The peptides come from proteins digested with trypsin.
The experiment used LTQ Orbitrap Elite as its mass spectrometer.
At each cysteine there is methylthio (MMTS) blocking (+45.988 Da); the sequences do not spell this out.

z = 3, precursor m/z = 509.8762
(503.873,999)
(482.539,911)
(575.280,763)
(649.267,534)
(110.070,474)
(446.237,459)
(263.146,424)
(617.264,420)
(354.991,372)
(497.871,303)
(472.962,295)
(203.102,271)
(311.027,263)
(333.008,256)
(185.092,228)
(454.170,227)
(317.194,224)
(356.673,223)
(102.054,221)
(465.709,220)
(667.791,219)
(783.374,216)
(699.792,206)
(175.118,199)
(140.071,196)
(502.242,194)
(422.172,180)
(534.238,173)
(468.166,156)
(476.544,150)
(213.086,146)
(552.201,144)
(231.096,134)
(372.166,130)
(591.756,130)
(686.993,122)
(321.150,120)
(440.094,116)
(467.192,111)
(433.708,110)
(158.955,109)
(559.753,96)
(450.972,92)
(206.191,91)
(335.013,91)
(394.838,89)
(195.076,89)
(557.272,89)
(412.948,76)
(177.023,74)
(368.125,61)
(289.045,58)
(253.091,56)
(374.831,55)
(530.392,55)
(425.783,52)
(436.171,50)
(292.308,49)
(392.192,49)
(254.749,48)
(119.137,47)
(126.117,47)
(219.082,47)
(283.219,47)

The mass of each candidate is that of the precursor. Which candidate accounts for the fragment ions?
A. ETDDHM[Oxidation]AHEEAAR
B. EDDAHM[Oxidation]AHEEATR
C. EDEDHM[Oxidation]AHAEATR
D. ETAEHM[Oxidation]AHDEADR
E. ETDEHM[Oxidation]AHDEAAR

A: ETDDHM[Oxidation]AHEEAAR. Count the b and y ions that match: 13 for A, 2 for B, 2 for C, 4 for D and 7 for E.

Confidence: very strong
Identified fragments: {"a1+": 102.05, "immonium H": 110.07, "y1+": 175.12, "a2+": 203.10, "b2-H2O+": 213.09, "int. M[Oxidation]A": 219.08, "b2+": 231.10, "int. DH": 253.09, "y3+": 317.19, "y6++": 356.67, "y7++": 392.19, "y10+++": 394.84, "y8-CH4SO++": 433.71, "y4+": 446.24, "y8++": 465.71, "int. AHEE": 467.19, "b8-H2O++": 468.17, "y9-CH4SO++": 502.24, "precursor-H2O+++": 503.87, "y9++": 534.24, "y5-H2O+": 557.27, "y10-CH4SO++": 559.75, "y5+": 575.28, "y10++": 591.76, "y11-CH4SO++": 617.26, "y11++": 649.27, "y12-CH4SO++": 667.79, "y12++": 699.79, "y7+": 783.37}